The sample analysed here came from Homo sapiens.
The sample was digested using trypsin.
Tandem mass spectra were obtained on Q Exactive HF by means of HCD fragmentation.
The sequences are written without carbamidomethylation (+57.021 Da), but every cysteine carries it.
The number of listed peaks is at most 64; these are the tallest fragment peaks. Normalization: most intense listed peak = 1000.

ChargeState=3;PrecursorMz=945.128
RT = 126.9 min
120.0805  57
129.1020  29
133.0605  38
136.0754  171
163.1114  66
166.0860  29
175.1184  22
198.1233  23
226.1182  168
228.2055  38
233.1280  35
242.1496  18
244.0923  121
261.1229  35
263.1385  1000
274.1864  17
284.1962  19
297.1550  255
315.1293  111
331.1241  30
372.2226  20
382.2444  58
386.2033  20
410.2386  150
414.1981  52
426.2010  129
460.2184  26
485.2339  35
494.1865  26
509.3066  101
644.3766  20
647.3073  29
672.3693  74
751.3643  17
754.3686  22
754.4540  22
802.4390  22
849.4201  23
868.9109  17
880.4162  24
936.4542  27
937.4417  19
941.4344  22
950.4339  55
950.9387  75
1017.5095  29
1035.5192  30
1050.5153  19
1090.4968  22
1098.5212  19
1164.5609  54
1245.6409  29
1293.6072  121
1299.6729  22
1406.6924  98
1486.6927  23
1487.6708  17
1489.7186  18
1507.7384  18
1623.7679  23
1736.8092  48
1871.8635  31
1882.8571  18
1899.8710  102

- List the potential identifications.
  DQAVAVQHSVEEITDNYPQAIVYPF - almost certain

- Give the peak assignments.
  y2 at 263.1385 | internal PQA at 297.1550 | Imm-Y at 136.0754 | internal PQ at 226.1182 | internal PQAI at 410.2386 | y3 at 426.2010 | b12 at 1293.6072 | b2 at 244.0923 | b3 at 315.1293 | b17 at 1899.8710 | internal PQAIV at 509.3066 | b13 at 1406.6924 | b17(2+) M+1 at 950.9387 | internal PQAIVY at 672.3693 | Imm-F at 120.0805 | b17(2+) at 950.4339 | b11 at 1164.5609 | b4 at 414.1981 | b16 at 1736.8092 | internal YP at 261.1229 | internal YP-CO at 233.1280 | b5 at 485.2339 | a17 at 1871.8635 | internal TDN at 331.1241 | b10 at 1035.5192 | y1 at 166.0860 | b12(2+) at 647.3073 | b10-H2O at 1017.5095 | b9 at 936.4542 | b9-NH3(2+) at 460.2184 | internal TDNY at 494.1865 | b8 at 849.4201 | internal PQ-CO at 198.1233 | b17-H2O(2+) at 941.4344 | b14(2+) at 754.3686 | a4 at 386.2033 | b20(2+) at 1098.5212 | internal AIV at 284.1962 | internal AVA at 242.1496 | b14 at 1507.7384 | b14-H2O at 1489.7186 | b17-NH3 at 1882.8571 | b16(2+) at 868.9109

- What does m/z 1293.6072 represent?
  At m/z 1293.6072 the ion is b12, which denotes the first 12 residues (DQAVAVQHSVEE), charge 1+.

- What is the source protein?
  DNA-dependent protein kinase catalytic subunit (PRKDC, P78527), residues 3509 to 3533.

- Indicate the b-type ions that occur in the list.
  b2, b3, b4, b5, b8, b9, b10, b11, b12, b13, b14, b16, b17 and b20.